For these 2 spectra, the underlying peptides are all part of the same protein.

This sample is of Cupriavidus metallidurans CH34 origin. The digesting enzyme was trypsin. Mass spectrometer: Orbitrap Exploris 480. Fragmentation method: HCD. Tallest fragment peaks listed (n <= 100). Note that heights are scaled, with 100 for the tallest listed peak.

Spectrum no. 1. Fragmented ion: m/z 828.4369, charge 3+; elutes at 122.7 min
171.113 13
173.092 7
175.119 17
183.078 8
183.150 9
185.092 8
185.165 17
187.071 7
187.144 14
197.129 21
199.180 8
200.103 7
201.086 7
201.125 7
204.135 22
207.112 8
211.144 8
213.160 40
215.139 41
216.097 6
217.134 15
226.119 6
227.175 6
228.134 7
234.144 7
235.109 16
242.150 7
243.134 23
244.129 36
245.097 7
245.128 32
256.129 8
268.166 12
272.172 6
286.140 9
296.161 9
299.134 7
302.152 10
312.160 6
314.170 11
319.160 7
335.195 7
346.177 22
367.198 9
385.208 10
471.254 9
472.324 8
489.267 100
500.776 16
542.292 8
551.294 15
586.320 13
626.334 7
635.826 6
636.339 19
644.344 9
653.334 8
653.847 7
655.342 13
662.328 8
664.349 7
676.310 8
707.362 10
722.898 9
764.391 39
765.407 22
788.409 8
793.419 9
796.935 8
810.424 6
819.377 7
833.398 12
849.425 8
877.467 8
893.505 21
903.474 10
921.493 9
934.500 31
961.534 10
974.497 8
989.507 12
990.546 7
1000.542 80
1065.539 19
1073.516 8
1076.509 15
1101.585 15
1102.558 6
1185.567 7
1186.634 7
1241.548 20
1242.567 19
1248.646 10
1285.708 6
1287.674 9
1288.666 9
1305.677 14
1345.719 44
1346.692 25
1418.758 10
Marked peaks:
234.144 y2 +SK
335.195 y3 +T
489.267 y5 +PG
636.339 y6 +F
707.362 y7 +A
764.391 y8 +G
877.467 y9 +L
934.500 y10 +G
1065.539 y11 +M
243.134 b2 +EL
314.170 b3 +A
385.208 b4 +A
793.419 b8
1305.677 b13
653.334 b13 2+
1418.758 b14 +L
471.254 y5-H2O
788.409 y16-H2O 2+
296.161 b3-H2O
367.198 b4-H2O
1186.634 b12-H2O
1287.674 b13-H2O
1288.666 b13-NH3
644.344 b13-H2O 2+
989.507 b20-NH3 2+
215.139 a2
228.134 internal GLG
242.150 internal LGA
256.129 internal PGT
302.152 internal LMG
346.177 internal TLM
Match: ELAALTGHPVTNTLMGLGAFPGTSK (confidence 99%)

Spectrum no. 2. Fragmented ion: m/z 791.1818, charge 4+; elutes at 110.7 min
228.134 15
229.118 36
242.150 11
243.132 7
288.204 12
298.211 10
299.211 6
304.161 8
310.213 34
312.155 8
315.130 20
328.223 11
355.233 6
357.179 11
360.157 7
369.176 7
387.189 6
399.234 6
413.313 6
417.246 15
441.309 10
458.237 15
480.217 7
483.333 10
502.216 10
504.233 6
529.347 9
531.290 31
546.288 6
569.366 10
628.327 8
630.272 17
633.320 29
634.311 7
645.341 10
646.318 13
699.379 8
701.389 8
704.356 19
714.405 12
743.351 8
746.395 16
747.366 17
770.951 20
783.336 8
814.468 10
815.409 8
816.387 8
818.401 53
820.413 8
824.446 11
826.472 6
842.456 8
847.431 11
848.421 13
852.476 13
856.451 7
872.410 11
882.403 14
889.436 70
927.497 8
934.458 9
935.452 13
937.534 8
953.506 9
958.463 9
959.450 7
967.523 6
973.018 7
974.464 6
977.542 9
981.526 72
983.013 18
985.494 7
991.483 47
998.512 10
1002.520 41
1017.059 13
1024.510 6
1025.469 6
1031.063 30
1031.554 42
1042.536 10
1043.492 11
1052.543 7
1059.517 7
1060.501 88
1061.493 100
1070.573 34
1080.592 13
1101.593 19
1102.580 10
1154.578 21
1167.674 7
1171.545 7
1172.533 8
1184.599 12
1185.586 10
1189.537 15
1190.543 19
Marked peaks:
288.204 y2 +LR
417.246 y3 +E
546.288 y4 +E
633.320 y5 +S
704.356 y6 +A
818.401 y7 +N
889.436 y8 +A
1002.520 y9 +L
1101.593 y10 +V
299.211 b3 +KAV
483.333 b5 +AL
1167.674 b11
714.405 b13 2+ +PY
770.951 b14 2+ +I
852.476 b15 2+ +Y
981.526 b19 2+
1031.063 b20 2+ +V
1080.592 b21 2+ +V
399.234 y3-H2O
872.410 y8-NH3
985.494 y9-NH3
973.018 b19-NH3 2+
242.150 internal AVA
298.211 internal ALL
355.233 internal LLQ
Match: KAVALLQSAERPYIYSGGGVVLANASEELR (confidence 99%)

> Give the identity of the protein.
Acetolactate synthase (ilvI, Q1LPX9).

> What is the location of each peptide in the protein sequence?
KAVALLQSAERPYIYSGGGVVLANASEELR (213-242), ELAALTGHPVTNTLMGLGAFPGTSK (243-267).

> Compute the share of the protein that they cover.
55 of the 587 residues, or 9%.